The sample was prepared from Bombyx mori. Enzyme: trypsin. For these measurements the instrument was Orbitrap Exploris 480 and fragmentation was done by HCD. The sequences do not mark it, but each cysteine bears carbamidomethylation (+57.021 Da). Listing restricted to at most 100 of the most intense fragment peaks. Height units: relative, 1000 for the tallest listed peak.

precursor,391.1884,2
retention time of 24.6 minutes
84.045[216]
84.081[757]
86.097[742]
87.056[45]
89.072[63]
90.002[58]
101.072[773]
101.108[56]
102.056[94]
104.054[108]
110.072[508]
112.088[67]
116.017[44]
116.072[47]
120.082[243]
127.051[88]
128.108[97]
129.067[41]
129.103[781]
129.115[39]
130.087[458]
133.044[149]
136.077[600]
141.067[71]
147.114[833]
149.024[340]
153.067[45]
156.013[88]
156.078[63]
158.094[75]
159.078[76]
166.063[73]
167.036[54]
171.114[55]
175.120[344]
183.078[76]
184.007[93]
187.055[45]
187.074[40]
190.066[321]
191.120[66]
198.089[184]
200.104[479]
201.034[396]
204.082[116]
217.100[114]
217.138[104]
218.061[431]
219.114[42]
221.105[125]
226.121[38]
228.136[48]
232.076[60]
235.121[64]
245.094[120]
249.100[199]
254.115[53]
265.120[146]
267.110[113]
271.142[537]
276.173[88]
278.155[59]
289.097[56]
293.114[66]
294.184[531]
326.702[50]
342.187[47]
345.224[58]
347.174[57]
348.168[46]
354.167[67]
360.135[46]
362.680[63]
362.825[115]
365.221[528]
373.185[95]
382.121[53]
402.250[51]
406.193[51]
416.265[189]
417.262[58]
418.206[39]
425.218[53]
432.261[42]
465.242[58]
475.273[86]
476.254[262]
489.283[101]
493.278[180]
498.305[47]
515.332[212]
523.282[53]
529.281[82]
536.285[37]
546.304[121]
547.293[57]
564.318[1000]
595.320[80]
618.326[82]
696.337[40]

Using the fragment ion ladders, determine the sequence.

The precursor appears at m/z 391.1884 with charge 2+; its neutral mass is 780.362 Da.

Beginning at water plus a proton (19.018), read the y ions from the C-terminus:
y1 147.114: +128.096 = K
y2 294.184: +147.070 = F
y3 365.221: +71.037 = A
y4 493.278: +128.057 = Q
y5 564.318: +71.040 = A
Difference between MH+ and the last y ion: 217.05 = a gap consistent with C(+57.02) + G

b-ion ladder, read starting at the N-terminus, from a single proton (1.007):
b2 218.061: +217.054 = a gap consistent with C(+57.02) + G
b3 289.097: +71.036 = A

So far the sequence reads [217.054 Da]AQAFK, with masses in place of the unread parts.

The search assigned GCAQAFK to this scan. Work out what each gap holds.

The gap of 217.054 is GC(cam), calculated 217.052.
Whole peptide: calculated 780.359 Da, measured 780.362.

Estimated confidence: 99%
Peak annotations:
- y1, 147.114
- y2, 294.184
- y3, 365.221
- y4, 493.278
- y5, 564.318
- y6^2, 362.680
- b2, 218.061
- b3, 289.097
- y1-18, 129.103
- y1-17, 130.087
- y2-18, 276.173
- y4-18, 475.273
- y4-17, 476.254
- y5-17, 547.293
- y6-17^2, 354.167
- a2, 190.066
- int. AQA, 271.142
- int. QAF, 347.174
- int. CAQ, 360.135
- imm Q-17, 84.045
- imm K-17, 84.081
- imm Q, 101.072
- imm K, 101.108
- imm F, 120.082
- imm C(cam), 133.044